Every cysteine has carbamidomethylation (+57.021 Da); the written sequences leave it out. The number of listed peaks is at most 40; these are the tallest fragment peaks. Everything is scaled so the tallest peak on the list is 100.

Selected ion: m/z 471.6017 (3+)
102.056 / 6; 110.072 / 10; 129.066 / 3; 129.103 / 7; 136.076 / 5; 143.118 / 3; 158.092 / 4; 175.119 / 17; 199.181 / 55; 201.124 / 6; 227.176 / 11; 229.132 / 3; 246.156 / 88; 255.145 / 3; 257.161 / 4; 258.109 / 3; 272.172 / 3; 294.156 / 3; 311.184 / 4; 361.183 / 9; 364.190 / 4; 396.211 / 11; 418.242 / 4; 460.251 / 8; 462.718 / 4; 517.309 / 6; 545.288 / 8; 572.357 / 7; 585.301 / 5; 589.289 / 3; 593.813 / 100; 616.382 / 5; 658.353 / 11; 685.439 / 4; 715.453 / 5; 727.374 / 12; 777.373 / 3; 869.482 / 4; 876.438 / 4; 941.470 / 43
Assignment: LIPGRVSTEVDAR (confident)
Elemental formula: C60H105N19O20 | Theoretical neutral mass: 1411.7783 Da | Precursor mass error: +3.5 ppm | Explained intensity: 68% | Bond coverage: 9 of 12 | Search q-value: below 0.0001
Labelled peaks: 175.12 -> y1, 246.16 -> y2, 361.18 -> y3, 460.25 -> y4, 589.29 -> y5, 777.37 -> y7, 876.44 -> y8, 545.29 -> y10(2+), 593.81 -> y11(2+), 396.21 -> y11(3+), 227.18 -> b2, 158.09 -> y1-NH3, 229.13 -> y2-NH3, 585.30 -> y11-NH3(2+), 199.18 -> a2, 311.18 -> int PGR, 102.06 -> Imm-E

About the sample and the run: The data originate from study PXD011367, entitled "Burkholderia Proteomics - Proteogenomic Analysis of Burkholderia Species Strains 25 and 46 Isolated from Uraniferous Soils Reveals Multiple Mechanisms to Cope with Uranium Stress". Sample from Burkholderia sp. H5.7(2011). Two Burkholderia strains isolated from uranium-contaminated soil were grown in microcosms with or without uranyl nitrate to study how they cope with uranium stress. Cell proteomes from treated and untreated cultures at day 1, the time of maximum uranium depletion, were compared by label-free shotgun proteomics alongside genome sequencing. The sample: strain: SRS-46; genome: SAMN08567954; material: cells; treatment: uranyl nitrate; dose: 1000 µM uranium; time: 1 day; medium: 4 M medium with 0.04% yeast extract. The proteins underwent trypsin digestion. Recorded on Q Exactive.